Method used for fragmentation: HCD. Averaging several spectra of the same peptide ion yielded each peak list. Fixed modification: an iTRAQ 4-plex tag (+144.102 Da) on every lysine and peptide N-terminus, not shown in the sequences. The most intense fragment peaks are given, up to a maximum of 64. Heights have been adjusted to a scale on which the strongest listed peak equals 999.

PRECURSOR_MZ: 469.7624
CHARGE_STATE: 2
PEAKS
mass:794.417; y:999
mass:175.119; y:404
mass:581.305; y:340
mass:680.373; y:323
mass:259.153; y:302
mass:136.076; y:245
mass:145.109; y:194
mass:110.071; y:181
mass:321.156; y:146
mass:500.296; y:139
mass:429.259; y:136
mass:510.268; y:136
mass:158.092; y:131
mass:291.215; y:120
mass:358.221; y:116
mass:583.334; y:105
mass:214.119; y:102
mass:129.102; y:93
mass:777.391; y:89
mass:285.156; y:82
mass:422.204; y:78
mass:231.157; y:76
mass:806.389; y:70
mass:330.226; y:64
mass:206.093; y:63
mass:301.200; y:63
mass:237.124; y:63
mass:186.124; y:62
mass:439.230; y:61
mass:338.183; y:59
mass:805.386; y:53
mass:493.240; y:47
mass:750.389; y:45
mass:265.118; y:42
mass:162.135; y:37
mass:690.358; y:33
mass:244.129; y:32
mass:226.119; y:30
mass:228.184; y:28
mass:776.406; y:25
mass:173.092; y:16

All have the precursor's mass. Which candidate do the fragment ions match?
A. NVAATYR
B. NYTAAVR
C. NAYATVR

A
b and y ions matched to peaks: 10 for A, 4 for B and 4 for C.

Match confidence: 0.99
Interpreted peaks: y1 = 175.119 | y2 = 338.183 | y3 = 439.230 | y4 = 510.268 | y5 = 581.305 | y6 = 680.373 | b1 = 259.153 | b2 = 358.221 | b3 = 429.259 | b4 = 500.296 | y1-NH3 = 158.092 | y2-NH3 = 321.156 | y3-NH3 = 422.204 | y4-NH3 = 493.240 | b5-H2O = 583.334 | a1 = 231.157 | a2 = 330.226 | AT internal = 173.092 | AAT-H2O internal = 226.119 | TY-CO internal = 237.124 | AAT internal = 244.129 | TY internal = 265.118 | imm(Y) = 136.076 | intact tag = 145.109